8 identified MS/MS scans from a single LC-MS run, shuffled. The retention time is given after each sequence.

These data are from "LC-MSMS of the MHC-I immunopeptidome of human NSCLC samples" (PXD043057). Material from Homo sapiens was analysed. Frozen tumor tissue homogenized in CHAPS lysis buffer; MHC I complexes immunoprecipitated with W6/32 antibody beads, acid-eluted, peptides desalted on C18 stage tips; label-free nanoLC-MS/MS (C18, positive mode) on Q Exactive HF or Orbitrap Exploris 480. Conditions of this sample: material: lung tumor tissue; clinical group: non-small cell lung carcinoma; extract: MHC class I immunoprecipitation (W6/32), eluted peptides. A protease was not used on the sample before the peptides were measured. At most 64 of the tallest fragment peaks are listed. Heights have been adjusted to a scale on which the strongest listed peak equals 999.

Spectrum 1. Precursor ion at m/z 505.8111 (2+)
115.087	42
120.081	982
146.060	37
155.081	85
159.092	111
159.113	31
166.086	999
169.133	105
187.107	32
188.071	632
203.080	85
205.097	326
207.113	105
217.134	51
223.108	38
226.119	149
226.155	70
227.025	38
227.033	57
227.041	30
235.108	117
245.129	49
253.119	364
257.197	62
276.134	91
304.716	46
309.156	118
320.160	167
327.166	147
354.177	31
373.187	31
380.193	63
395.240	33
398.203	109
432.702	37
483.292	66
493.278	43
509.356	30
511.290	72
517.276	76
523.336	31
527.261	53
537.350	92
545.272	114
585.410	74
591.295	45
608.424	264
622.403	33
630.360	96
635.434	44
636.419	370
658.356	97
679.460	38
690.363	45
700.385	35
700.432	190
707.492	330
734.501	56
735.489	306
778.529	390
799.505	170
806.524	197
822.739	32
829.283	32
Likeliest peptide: LPRGLVVAW
Match probability: 99%
Fragment ions: {"W immonium": 159.092, "y1": 205.097, "y2": 276.134, "a5": 509.356, "b5": 537.350, "a6": 608.424, "b6": 636.419, "a7": 707.492, "b7": 735.489, "a8": 778.529, "b8": 806.524}
Eluted at 69.3 min

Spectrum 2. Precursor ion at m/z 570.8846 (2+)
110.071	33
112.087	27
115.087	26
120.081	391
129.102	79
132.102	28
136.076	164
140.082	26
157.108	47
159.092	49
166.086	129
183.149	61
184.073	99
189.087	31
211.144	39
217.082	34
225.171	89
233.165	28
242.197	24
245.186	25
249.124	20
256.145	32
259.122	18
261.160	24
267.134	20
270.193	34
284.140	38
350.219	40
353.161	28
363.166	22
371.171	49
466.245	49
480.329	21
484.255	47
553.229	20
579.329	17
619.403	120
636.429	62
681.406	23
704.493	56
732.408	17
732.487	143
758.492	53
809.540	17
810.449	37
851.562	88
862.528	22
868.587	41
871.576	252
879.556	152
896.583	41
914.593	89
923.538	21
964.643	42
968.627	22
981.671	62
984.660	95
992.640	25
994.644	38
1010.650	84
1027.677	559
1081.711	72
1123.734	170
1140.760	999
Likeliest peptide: RLPLRLFLI
Match probability: 99%
Fragment ions: {"R-NH3 immonium": 112.087, "F immonium": 120.081, "y1": 132.102, "a2": 242.197, "y2": 245.186, "b2": 270.193, "b3-NH3": 350.219, "b4": 480.329, "b5-NH3": 619.403, "b5": 636.429, "b6-NH3": 732.487, "a7": 868.587, "y7": 871.576, "b7-NH3": 879.556, "b7": 896.583, "y8": 984.660, "b8-NH3": 992.640, "p": 1140.760}
Eluted at 82.4 min

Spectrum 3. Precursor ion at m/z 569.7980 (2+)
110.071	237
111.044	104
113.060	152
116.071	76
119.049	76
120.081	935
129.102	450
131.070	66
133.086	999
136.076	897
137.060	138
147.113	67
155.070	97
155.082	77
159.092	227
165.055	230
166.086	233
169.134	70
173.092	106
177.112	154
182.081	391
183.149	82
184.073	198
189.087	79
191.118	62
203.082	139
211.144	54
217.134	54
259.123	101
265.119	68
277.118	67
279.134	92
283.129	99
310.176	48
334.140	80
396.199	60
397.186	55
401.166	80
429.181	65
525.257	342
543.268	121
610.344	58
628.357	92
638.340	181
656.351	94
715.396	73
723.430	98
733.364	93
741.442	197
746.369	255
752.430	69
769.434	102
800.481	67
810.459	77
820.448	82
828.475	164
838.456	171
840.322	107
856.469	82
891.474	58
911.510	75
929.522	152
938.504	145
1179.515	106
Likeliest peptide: EAWRLLSTY
Match probability: 99%
Fragment ions: {"Y immonium": 136.076, "W immonium": 159.092, "a2": 173.092, "y1": 182.081, "y2-H2O": 265.119, "y2": 283.129, "b4-H2O": 525.257, "b4": 543.268, "a5": 628.357, "b5-H2O": 638.340, "b5": 656.351, "a6": 741.442, "y6": 752.430, "b6": 769.434, "a7": 828.475, "b7-H2O": 838.456, "b7": 856.469, "y7": 938.504}
Eluted at 65.0 min

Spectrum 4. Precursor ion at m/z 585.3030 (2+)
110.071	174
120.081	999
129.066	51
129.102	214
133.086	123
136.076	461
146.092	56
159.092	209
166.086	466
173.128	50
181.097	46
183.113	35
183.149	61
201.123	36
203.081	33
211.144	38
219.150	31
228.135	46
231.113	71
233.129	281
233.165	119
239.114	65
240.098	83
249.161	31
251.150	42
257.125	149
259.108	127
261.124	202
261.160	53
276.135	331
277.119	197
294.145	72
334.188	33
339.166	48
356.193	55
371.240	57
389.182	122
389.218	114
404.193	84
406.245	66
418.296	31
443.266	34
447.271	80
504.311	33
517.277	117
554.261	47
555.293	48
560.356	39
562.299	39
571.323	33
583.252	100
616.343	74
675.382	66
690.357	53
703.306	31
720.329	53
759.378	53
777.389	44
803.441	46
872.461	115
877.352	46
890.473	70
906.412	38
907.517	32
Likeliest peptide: LFQQVPYQF
Match probability: 99%
Fragment ions: {"F immonium": 120.081, "Y immonium": 136.076, "y1": 166.086, "a2": 233.165, "b2": 261.160, "y2-H2O": 276.135, "y2-NH3": 277.119, "y2": 294.145, "int. QQV": 356.193, "int. PYQ": 389.182, "b3": 389.218, "int. FQQ": 404.193, "b4": 517.277, "y4": 554.261, "b5": 616.343}
Eluted at 66.1 min

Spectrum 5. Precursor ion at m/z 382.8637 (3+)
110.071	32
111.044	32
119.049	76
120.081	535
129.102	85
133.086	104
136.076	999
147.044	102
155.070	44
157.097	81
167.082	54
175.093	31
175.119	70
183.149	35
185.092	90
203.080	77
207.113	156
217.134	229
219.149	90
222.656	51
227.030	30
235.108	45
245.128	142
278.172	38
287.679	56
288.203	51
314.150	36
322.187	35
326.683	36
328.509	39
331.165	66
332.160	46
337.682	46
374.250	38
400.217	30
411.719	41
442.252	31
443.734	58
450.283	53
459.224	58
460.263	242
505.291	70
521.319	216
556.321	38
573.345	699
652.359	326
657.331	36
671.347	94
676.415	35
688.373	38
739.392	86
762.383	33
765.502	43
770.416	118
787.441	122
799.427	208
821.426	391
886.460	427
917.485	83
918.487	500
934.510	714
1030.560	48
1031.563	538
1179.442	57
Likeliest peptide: YPSFMAKRF
Match probability: 99%
Fragment ions: {"F immonium": 120.081, "Y immonium": 136.076, "y3-NH3(2+)": 217.134, "int. PSF-H2O": 314.150, "y2": 322.187, "y5(2+)": 326.683, "y8(3+)": 328.509, "int. PSF": 332.160, "y6(2+)": 400.217, "y7(2+)": 443.734, "y3": 450.283, "y4": 521.319, "y5": 652.359, "y6": 799.427, "y7": 886.460}
Eluted at 51.1 min

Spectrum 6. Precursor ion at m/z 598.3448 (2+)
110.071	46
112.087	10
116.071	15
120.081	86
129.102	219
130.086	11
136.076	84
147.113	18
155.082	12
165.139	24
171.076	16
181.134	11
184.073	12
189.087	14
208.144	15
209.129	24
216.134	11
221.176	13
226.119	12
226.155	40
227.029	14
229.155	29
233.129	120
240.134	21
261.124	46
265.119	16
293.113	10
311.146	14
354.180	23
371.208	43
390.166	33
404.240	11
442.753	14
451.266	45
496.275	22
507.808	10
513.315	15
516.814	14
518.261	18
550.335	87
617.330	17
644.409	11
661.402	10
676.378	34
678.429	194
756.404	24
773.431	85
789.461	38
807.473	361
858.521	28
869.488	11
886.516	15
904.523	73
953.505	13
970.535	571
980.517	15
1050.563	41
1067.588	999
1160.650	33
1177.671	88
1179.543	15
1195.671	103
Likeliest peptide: KPYEKVRIY
Match probability: 99%
Fragment ions: {"R-NH3 immonium": 112.087, "Y immonium": 136.076, "b2-H2O": 208.144, "b2-NH3": 209.129, "b2": 226.155, "int. PY-CO": 233.129, "int. PY": 261.124, "int. YE-CO": 265.119, "int. YE": 293.113, "b3-H2O": 371.208, "int. PYE": 390.166, "y6(2+)": 404.240, "b7-NH3(2+)": 442.753, "y3": 451.266, "b8(2+)": 507.808, "int. EKVR": 513.315, "b4": 518.261, "y4": 550.335, "int. PYEKV": 617.330, "y5-NH3": 661.402, "y5": 678.429, "int. PYEKVR": 773.431, "y6-H2O": 789.461, "y6": 807.473, "y7-NH3": 953.505, "y7": 970.535, "y8-NH3": 1050.563, "y8": 1067.588}
Eluted at 29.0 min

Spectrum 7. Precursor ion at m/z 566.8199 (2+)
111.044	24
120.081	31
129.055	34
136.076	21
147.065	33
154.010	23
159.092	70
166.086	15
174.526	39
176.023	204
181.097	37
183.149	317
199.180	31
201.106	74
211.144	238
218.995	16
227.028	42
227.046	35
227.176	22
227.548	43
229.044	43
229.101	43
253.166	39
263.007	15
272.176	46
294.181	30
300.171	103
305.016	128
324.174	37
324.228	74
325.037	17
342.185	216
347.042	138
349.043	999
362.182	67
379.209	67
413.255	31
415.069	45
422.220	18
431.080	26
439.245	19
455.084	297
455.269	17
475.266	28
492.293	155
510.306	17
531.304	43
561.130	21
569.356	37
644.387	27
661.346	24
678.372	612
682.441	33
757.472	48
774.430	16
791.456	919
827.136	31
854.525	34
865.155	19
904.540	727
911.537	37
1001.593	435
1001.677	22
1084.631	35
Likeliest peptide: MPLLWLRGF
Match probability: 99%
Fragment ions: {"F immonium": 120.081, "W immonium": 159.092, "y1": 166.086, "int. PL-CO": 183.149, "int. LL-CO": 199.180, "a2": 201.106, "int. PL": 211.144, "int. LL": 227.176, "b2": 229.101, "int. LW-CO": 272.176, "int. LW": 300.171, "b3-H2O": 324.174, "int. PLL": 324.228, "b3": 342.185, "y3-NH3": 362.182, "y3": 379.209, "int. LLW": 413.255, "b4": 455.269, "y4-NH3": 475.266, "y4": 492.293, "int. PLLW": 510.306, "int. LWLR": 569.356, "y5-NH3": 661.346, "y5": 678.372, "y6-NH3": 774.430, "y6": 791.456, "y7": 904.540, "y8": 1001.593}
Eluted at 89.8 min

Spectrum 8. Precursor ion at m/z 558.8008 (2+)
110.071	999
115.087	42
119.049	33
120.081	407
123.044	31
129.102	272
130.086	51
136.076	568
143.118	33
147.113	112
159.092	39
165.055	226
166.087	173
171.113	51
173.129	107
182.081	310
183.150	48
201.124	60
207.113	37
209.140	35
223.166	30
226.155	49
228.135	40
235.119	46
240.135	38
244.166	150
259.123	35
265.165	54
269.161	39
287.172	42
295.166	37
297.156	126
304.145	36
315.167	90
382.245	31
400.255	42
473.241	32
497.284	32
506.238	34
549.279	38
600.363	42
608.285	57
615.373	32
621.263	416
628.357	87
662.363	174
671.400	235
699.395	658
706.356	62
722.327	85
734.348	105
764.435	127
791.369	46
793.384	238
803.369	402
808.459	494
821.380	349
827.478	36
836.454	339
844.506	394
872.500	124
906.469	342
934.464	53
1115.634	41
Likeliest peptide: TARLWAHVY
Match probability: 90%
Fragment ions: {"H immonium": 110.071, "Y immonium": 136.076, "W immonium": 159.092, "y1": 182.081, "a5": 600.363, "b5": 628.357, "a6": 671.400, "b6": 699.395, "a7": 808.459, "b7": 836.454}
Eluted at 47.9 min